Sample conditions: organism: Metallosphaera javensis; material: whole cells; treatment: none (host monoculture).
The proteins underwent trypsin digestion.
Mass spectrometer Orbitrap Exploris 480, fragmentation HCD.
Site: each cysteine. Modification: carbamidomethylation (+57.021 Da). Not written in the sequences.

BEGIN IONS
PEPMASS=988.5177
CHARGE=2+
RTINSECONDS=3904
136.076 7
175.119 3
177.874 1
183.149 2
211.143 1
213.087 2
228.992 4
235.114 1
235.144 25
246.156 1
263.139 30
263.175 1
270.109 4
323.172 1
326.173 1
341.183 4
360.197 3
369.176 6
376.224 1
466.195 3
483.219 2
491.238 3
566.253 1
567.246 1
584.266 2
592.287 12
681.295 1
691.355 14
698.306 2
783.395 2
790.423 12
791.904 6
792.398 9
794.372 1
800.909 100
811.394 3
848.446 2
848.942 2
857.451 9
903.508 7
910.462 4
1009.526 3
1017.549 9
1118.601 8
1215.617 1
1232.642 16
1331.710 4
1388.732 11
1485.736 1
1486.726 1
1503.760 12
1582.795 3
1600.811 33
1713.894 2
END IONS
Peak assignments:
- 136.076: Imm-Y
- 175.119: y1
- 183.149: internal LP-CO
- 211.143: internal LP
- 213.087: internal PN(+0.98)
- 235.144: a2
- 246.156: y2
- 263.139: b2
- 270.109: internal PN(+0.98)G
- 326.173: internal LPN(+0.98)
- 360.197: y3
- 369.176: internal PN(+0.98)GV
- 376.224: b3
- 483.219: internal PN(+0.98)GVN
- 491.238: y4
- 584.266: internal PN(+0.98)GVNT
- 592.287: y5
- 691.355: y6
- 790.423: y7
- 791.904: y15-H2O²⁺
- 792.398: y15-NH3²⁺
- 800.909: y15²⁺
- 848.446: y16-H2O²⁺
- 848.942: y16-NH3²⁺
- 857.451: y16²⁺
- 903.508: y8
- 1017.549: y9
- 1118.601: y10
- 1215.617: y11-NH3
- 1232.642: y11
- 1331.710: y12
- 1388.732: y13
- 1485.736: y14-H2O
- 1486.726: y14-NH3
- 1503.760: y14
- 1582.795: y15-H2O
- 1600.811: y15
- 1713.894: y16
Top candidate: YVLPN(+0.98)GVNTNLVVTMNAR
How sure: 0.95
Mods: deamidation on N5 | Formula: C86H142N24O27S | Calculated monoisotopic mass: 1975.0197 Da | Share of listed intensity explained: 91% | Bond coverage: 16 of 17 | Observed mass: 1975.021 Da